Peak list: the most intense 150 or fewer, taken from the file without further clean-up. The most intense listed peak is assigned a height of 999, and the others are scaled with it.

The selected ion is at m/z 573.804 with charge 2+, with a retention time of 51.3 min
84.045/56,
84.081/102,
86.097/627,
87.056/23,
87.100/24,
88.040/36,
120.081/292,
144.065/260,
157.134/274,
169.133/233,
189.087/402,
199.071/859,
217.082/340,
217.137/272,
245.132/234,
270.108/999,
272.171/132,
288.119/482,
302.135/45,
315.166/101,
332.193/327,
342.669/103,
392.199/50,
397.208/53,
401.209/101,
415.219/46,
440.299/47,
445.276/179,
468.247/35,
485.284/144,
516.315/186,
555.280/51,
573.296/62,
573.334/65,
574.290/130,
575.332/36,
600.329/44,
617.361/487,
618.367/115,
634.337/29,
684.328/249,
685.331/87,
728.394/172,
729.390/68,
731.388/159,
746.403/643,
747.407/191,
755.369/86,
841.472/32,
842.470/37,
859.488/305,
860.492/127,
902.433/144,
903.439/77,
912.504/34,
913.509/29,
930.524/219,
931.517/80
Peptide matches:
  DTALETALNAK | very strong
PTMs: none | Monoisotopic mass: 1145.5928 Da | Matched intensity: 66% | Backbone bonds with an ion: 7 of 10 | Order not shown by the fragments: D1-T2, N9-K11
Ion assignments: 332.193 is y3, 445.276 is y4, 516.315 is y5, 617.361 is y6, 746.403 is y7, 859.488 is y8, 930.524 is y9, 217.082 is b2, 288.119 is b3, 315.166 is y3-NH3, 600.329 is y6-NH3, 728.394 is y7-H2O, 841.472 is y8-H2O, 199.071 is b2-H2O, 270.108 is b3-H2O, 88.040 is a1, 189.087 is a2, 302.135 is internal ETA, 415.219 is internal TALE, 84.045 is imm. E-H2O, 84.081 is imm. K-NH3, 86.097 is imm. L/I, 87.056 is imm. N, 87.100 is imm. L/I iso1, 618.367 is y6 iso1, 747.407 is y7 iso1, 860.492 is y8 iso1
Apparently also in the isolation window: LMFAPADEPR (2+), giving 245.132 is b2, 272.171 is y2, 392.199 is b3, 684.328 is y6, 755.369 is y7, 902.433 is y8

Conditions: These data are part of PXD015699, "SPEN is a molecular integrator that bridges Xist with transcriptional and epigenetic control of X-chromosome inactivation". The material is from Mus musculus. Experimental condition: material: nuclear extract; extract: GFP-trap immunoprecipitate. Protease for the digest: trypsin. The instrument in this experiment was Q Exactive HF-X; ions were fragmented by HCD.